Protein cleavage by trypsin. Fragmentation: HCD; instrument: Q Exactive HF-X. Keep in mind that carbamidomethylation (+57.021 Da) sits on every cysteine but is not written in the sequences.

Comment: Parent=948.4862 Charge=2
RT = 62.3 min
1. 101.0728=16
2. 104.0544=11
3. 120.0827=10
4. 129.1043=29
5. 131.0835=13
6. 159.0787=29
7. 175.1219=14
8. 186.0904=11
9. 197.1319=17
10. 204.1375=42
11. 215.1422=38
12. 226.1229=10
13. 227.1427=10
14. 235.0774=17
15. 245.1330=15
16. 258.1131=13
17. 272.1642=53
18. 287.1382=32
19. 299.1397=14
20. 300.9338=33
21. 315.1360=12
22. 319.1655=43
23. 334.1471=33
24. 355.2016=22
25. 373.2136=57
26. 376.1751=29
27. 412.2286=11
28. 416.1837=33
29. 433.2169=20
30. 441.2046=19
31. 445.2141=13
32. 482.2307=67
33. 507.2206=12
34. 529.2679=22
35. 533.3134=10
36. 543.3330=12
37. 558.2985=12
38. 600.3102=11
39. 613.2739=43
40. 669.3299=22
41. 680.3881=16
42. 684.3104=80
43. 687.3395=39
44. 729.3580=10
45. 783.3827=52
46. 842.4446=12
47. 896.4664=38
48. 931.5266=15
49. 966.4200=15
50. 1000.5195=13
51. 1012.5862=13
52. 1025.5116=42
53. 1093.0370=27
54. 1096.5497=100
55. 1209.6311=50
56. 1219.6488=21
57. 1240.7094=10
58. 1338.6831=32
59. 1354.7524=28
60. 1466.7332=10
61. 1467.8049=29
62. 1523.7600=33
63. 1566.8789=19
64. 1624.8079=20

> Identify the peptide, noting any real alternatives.
SAITGQEIAEIVAMYDGK (0.99)

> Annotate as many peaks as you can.
101.0728: imm Q
104.0544: imm M
129.1043: y_1-H2O
131.0835: a_2
159.0787: b_2
186.0904: GQ internal
197.1319: IT-H2O internal
204.1375: y_2
215.1422: IT internal
258.1131: QE internal
272.1642: b_3
287.1382: TGQ internal
315.1360: GQE internal
319.1655: y_3
355.2016: b_4-H2O
373.2136: b_4
412.2286: b_5-H2O
416.1837: TGQE internal
482.2307: y_4
558.2985: b_6
613.2739: y_5
669.3299: b_7-H2O
684.3104: y_6
687.3395: b_7
783.3827: y_7
896.4664: y_8
1025.5116: y_9
1096.5497: y_10
1209.6311: y_11
1338.6831: y_12
1466.7332: y_13
1523.7600: y_14
1624.8079: y_15

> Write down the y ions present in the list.
y2, y3, y4, y5, y6, y7, y8, y9, y10, y11, y12, y13, y14 and y15.

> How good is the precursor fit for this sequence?
Calculation gives m/z 948.4746, hence an error of +12.2 ppm.